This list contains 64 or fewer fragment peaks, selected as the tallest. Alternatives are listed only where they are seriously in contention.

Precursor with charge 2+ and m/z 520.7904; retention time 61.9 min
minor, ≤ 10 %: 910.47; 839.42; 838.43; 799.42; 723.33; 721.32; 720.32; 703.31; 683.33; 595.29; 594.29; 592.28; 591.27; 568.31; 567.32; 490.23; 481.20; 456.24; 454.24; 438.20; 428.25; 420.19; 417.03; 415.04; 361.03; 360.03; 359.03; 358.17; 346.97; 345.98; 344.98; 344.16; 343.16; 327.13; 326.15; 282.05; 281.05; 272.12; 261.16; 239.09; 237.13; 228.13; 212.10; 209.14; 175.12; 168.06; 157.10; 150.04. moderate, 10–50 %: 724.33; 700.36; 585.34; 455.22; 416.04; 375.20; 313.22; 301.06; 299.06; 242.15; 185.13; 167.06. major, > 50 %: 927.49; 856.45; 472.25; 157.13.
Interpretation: IAGVDLPNNK (prob. 99%)
PTMs: none | Monoisotopic mass: 1039.5662 Da | Mass error: +0.0 ppm | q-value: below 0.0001 | Protein's organism: Aquifex aeolicus | Measured neutral mass: 1039.566 Da | Order taken from the database: N9-K10
Assigned peaks: 261.16 -> y2 | 375.20 -> y3 | 472.25 -> y4 | 585.34 -> y5 | 700.36 -> y6 | 799.42 -> y7 | 856.45 -> y8 | 927.49 -> y9 | 185.13 -> b2 | 242.15 -> b3 | 358.17 -> y3-17 | 454.24 -> y4-18 | 455.22 -> y4-17 | 568.31 -> y5-17 | 683.33 -> y6-17 | 838.43 -> y8-18 | 839.42 -> y8-17 | 910.47 -> y9-17 | 157.13 -> a2 | 157.10 -> int(GV) | 212.10 -> int(PN) | 228.13 -> int(AGV) | 272.12 -> int(GVD) | 326.15 -> int(PNN) | 343.16 -> int(AGVD)
Likely co-fragmented peptide: HVEDIEIETDAER (3+, m/z 519.25): 175.12 -> y1 | 237.13 -> b2 | 481.20 -> b4 | 490.23 -> y4 | 591.27 -> y5 | 594.29 -> b5 | 720.32 -> y6 | 723.33 -> b6

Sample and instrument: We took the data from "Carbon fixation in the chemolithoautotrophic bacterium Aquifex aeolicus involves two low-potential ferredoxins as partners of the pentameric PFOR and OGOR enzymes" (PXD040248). Sampled organism(s): Aquifex aeolicus. Experimental condition: strain: VF5; material: cells; medium: SME mineral medium with thiosulfate under H2/CO2; time: late exponential phase; extract: total protein extract (5% SDS), S-Trap digestion. Protease: trypsin. The spectra come from Q Exactive, and fragmentation was by HCD.